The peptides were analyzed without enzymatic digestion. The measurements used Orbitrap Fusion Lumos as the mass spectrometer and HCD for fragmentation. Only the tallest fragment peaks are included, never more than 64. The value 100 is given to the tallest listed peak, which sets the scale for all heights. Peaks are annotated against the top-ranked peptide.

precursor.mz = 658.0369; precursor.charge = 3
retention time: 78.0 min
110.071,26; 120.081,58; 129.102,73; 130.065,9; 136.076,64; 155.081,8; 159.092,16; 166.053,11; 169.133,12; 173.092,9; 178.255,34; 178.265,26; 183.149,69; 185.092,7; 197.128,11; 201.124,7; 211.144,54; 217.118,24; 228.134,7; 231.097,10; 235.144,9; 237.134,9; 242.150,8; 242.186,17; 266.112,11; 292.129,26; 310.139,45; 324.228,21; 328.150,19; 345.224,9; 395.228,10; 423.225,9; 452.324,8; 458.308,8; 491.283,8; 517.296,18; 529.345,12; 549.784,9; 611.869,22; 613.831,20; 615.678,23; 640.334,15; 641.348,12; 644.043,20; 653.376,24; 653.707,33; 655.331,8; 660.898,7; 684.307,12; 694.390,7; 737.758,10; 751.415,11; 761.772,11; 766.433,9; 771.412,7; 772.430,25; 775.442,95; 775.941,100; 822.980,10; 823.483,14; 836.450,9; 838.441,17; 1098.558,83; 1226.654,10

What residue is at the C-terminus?
Aspartate, written D.

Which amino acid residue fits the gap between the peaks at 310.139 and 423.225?
gap=113.086; residue=leucine or isoleucine (L/I); residue mass=113.084

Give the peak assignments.
231.097 = y2 +PD, 328.150 = y3 +P, 694.390 = y6 +PRL, 751.415 = y7 +G, 838.441 = y8 +S, 1098.558 = y10 +PY, 549.784 = y10^2+, 1226.654 = y11 +K, 613.831 = y11^2+, 775.442 = y14^2+ +PLI, 310.139 = b3 +(pyro)-QTP, 423.225 = b4 +L, 766.433 = b14^2+, 822.980 = b15^2+ +L, 292.129 = b3-H2O, 185.092 = a2, 395.228 = a4, 324.228 = LPL internal, 452.324 = PLIK internal, 136.076 = imm Y, 775.941 = y14^2+ M+1, 823.483 = b15^2+ M+1

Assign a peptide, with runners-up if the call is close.
(pyro)-QTPLPLIKPYSGPRLPPD [0.99]